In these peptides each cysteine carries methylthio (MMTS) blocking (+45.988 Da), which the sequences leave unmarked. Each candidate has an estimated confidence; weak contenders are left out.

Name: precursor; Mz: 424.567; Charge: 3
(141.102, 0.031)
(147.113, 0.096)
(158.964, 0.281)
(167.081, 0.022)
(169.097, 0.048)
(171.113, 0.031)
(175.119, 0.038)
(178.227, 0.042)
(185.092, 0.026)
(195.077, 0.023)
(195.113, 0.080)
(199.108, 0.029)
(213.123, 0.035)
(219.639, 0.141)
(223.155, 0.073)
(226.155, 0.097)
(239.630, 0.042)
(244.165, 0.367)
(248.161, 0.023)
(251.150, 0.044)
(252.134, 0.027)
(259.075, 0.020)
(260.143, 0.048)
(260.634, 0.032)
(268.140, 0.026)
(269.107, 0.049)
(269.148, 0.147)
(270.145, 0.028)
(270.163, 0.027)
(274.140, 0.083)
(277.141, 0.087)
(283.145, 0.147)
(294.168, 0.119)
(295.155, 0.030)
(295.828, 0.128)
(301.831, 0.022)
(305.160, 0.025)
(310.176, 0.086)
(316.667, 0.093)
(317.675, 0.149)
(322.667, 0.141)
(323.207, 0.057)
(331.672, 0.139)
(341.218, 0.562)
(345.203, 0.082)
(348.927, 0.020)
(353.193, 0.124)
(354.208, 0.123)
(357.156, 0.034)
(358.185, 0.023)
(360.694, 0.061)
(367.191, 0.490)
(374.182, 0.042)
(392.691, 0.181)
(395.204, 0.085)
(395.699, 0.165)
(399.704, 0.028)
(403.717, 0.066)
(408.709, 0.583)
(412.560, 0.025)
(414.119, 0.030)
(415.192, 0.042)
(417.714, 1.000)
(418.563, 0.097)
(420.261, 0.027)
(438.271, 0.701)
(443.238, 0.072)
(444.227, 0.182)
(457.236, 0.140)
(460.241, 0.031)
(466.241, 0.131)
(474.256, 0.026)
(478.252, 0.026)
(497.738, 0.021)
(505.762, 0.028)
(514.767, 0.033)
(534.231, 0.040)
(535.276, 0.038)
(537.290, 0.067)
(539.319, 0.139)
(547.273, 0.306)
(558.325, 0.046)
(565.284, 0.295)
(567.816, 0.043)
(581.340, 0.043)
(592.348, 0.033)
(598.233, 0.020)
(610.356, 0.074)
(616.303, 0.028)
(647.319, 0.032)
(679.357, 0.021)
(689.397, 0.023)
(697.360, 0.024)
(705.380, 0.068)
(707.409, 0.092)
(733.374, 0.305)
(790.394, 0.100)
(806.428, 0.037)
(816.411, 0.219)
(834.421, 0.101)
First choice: HRPSSPATPPPK
Posterior probability: 0.99
Mods: none | Matched intensity: 72% | Bond coverage: 10 of 11 | Observed mass: 1270.679 Da | Order not shown by the fragments: P3-S4
Assigned peaks: y1 (147.11) | y2 (244.17) | y3 (341.22) | y3^2 (171.11) | y4 (438.27) | y4^2 (219.64) | y5 (539.32) | y5^2 (270.16) | y6 (610.36) | y7 (707.41) | y7^2 (354.21) | y11^2 (567.82) | b2 (294.17) | b4 (478.25) | b4^2 (239.63) | b5 (565.28) | b5^2 (283.15) | b6^2 (331.67) | b7 (733.37) | b7^2 (367.19) | b8 (834.42) | b8^2 (417.71) | b9^2 (466.24) | b10^2 (514.77) | y2-H2O (226.16) | y3-H2O (323.21) | y4-H2O (420.26) | y6-H2O (592.35) | y7-H2O (689.40) | y7-H2O^2 (345.20) | b2-NH3 (277.14) | b4-H2O (460.24) | b5-H2O (547.27) | b5-H2O^2 (274.14) | b6-H2O^2 (322.67) | b7-H2O^2 (358.19) | b8-H2O (816.41) | b8-H2O^2 (408.71) | b9-H2O^2 (457.24) | b10-H2O^2 (505.76) | a5 (537.29) | a7 (705.38) | a8 (806.43) | p-H2O^3 (418.56) | int(PA-CO) (141.10) | int(PS-H2O) (167.08) | int(PA) (169.10) | int(PS) (185.09) | int(PP) (195.11) | int(TP) (199.11) | int(PAT-H2O) (252.13) | int(PAT) (270.15)

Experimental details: The sample under study is from Mus musculus. The study asks how Fgf/Erk signalling inhibition in mouse trophoblast stem cells turns the repressor Erf into a partner of the NCoR1/2 co-repressor complex to drive differentiation. Flag-tagged Erf or Tbl1x was pulled down from nuclear extracts of PD0325901-treated cells and interactors were identified by mass spectrometry. These two runs are Tbl1x-3xFlag pull-downs after PD treatment. Sample details: strain: TSGFP trophoblast stem cell line; material: trophoblast stem cells; genotype: Tbl1x-3xFlag overexpression; treatment: PD0325901; dose: 3 µM; extract: anti-FLAG co-immunoprecipitation of nuclear extract, on-bead digest; method: Orbitrap Fusion Lumos. The sample was digested using trypsin. Dissociation method: HCD.